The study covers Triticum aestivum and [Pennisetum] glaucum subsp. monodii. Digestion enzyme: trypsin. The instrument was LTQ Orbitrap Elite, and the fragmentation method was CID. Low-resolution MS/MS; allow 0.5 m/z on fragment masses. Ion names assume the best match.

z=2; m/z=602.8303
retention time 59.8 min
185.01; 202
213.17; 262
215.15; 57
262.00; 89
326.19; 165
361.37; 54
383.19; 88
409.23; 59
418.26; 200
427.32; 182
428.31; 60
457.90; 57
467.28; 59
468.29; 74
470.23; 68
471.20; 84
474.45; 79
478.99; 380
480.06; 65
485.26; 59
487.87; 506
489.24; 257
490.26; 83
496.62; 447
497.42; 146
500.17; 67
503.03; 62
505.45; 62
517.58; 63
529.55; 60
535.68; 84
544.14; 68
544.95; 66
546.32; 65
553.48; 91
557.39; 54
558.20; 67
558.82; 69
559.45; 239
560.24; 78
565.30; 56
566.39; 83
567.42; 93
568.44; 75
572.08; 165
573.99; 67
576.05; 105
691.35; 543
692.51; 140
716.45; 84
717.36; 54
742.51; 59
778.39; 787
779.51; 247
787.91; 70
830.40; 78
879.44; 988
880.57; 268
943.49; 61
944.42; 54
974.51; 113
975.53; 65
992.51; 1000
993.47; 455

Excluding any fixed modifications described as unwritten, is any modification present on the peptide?
No.

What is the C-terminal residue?
R = arginine.

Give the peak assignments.
b2 213.17; b3 326.19; y3 361.37; b4-18 409.23; y4 418.26; b4 427.32; b4 isotope 428.31; y5-18 471.20; y10-18^2 487.87; y5 489.24; y5 isotope 490.26; y10^2 496.62; y11^2 553.48; y7 691.35; y7 isotope 692.51; b7 716.45; y8 778.39; y8 isotope 779.51; y9 879.44; y9 isotope 880.57; b10 943.49; y10-18 974.51; y10 992.51; y10 isotope 993.47

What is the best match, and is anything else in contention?
VILTSSDAGVSR
Probability: 0.99

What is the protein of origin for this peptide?
NAD-dependent epimerase/dehydratase domain-containing protein (A0A3B6CDS9, Triticum aestivum), residues 124 to 135; it is shared, with other genes numbering 4.

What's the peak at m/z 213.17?
m/z 213.17 is assigned as b2, that is, the first 2 residues (VI), charge 1+.

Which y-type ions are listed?
y3, y4, y5, y7, y8, y9, y10 and y11.